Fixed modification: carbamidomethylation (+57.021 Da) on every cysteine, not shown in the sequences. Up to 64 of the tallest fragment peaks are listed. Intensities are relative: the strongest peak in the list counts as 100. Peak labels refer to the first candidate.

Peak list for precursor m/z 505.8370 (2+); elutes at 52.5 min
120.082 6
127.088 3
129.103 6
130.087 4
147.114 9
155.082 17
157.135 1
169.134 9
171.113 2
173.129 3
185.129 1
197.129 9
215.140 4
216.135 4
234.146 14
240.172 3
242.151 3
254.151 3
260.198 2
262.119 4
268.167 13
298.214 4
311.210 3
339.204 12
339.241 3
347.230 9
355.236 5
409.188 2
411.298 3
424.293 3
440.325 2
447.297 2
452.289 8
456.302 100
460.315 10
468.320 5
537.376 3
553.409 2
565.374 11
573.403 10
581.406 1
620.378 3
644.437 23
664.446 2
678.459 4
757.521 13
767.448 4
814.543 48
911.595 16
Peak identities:
127.088: int. PG-CO
129.103: y1-H2O+
130.087: y1-NH3+
147.114: y1+
155.082: int. PG
157.135: int. LA-CO
169.134: a2+
171.113: int. GL
185.129: int. LA
197.129: b2+
216.135: y2-H2O+
234.146: y2+
242.151: int. GLA
254.151: b3+
268.167: int. PGL
298.214: int. LAI
339.204: int. PGLA
347.230: y3+
355.236: int. GLAI
411.298: int. LAIL
447.297: y9-H2O++
452.289: int. PGLAI
456.302: y9++
460.315: y4+
565.374: int. PGLAIL
573.403: y5+
644.437: y6+
664.446: b7+
757.521: y7+
814.543: y8+
911.595: y9+
Candidate: VPGLAILLSK (confidence 99%)
Elemental formula: C48H87N11O12; Monoisotopic mass: 1009.6536 Da; Intensity explained: 87%; Protein match: Ribonuclease P protein subunit p25 (RPP25, Q9BUL9); Precursor neutral mass: 1009.659 Da

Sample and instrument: Species of origin: Homo sapiens. Tandem mass spectra were obtained by HCD.